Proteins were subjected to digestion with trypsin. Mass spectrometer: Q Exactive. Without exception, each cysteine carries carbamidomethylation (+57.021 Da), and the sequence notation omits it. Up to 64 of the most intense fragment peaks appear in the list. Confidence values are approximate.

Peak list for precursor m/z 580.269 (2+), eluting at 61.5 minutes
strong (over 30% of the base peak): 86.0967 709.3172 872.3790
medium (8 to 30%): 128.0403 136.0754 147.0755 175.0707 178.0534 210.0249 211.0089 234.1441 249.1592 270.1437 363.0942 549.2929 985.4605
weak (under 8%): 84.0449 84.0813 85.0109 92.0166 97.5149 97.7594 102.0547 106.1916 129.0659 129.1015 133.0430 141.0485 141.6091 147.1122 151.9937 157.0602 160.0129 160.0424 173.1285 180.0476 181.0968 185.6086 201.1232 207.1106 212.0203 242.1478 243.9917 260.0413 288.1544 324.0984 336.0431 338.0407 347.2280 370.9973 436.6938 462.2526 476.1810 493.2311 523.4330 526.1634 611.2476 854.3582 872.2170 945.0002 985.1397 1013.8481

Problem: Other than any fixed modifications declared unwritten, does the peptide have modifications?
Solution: None to report.

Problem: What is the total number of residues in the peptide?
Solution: 10 residues.

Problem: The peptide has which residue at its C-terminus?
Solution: Lysine, K.

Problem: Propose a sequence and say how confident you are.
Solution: SSIYCSDLSK (very high, 99%)

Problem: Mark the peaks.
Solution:
imm(L/I) 86.0967
y7 872.3790
y6 709.3172
imm(Y) 136.0754
b3-H2O 270.1437
a2 147.0755
b2 175.0707
internal CSD 363.0942
y2 234.1441
y8 985.4605
y3 347.2280
internal SI-CO 173.1285
b3 288.1544
y4 462.2526
internal CSDL 476.1810
imm(K-NH3) 84.0813
y7++ 436.6938
internal YC 324.0984
b5 611.2476
y1 147.1122
y1-H2O 129.1015
y8++ 493.2311
imm(C(cam)) 133.0430
internal SI 201.1232
b2-H2O 157.0602